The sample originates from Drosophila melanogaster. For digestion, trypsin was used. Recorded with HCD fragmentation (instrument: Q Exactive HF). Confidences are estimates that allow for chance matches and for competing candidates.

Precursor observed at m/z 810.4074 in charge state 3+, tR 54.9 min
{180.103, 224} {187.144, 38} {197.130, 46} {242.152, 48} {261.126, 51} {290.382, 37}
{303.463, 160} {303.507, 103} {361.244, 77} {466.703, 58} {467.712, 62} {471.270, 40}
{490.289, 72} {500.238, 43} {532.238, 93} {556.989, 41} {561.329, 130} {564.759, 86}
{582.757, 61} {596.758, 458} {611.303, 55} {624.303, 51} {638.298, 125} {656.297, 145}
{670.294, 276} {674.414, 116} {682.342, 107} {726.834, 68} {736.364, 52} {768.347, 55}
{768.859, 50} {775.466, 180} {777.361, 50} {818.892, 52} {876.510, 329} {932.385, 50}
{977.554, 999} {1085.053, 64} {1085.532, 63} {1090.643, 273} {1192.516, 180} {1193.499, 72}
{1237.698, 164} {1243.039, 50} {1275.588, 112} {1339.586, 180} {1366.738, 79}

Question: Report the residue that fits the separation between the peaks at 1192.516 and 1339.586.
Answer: Gap of 147.070 observed, consistent with residue mass 147.068 for phenylalanine (F).

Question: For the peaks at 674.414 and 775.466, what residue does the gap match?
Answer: The spacing comes out at 101.052. That corresponds to threonine (T), residue mass 101.048.

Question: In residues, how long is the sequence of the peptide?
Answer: 21 residues.

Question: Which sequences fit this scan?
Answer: LM(ox)HNVAHDEEFITTTLAETIK (0.99)

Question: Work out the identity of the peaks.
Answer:
| m/z | ion |
|---|---|
| 197.130 | b2-CH4SO |
| 261.126 | b2 |
| 361.244 | y3 |
| 467.712 | b8++ |
| 490.289 | y4 |
| 532.238 | b9++ |
| 561.329 | y5 |
| 596.758 | b10++ |
| 611.303 | b5 |
| 670.294 | b11++ |
| 674.414 | y6 |
| 682.342 | b6 |
| 726.834 | b12++ |
| 768.347 | b13-H2O++ |
| 768.859 | b13-NH3++ |
| 775.466 | y7 |
| 777.361 | b13++ |
| 818.892 | b14-H2O++ |
| 876.510 | y8 |
| 977.554 | y9 |
| 1085.053 | y19++ |
| 1085.532 | b19++ |
| 1090.643 | y10 |
| 1192.516 | b10 |
| 1237.698 | y11 |
| 1275.588 | b11-CH4SO |
| 1339.586 | b11 |
| 1366.738 | y12 |

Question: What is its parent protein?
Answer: Glutathione synthetase (Gss2, Q86B44), residues 82 to 102; it is shared, with other genes numbering 2.

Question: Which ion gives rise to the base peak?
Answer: m/z 977.554 corresponds to y9, i.e. the last 9 residues (TTTLAETIK), charge 1+.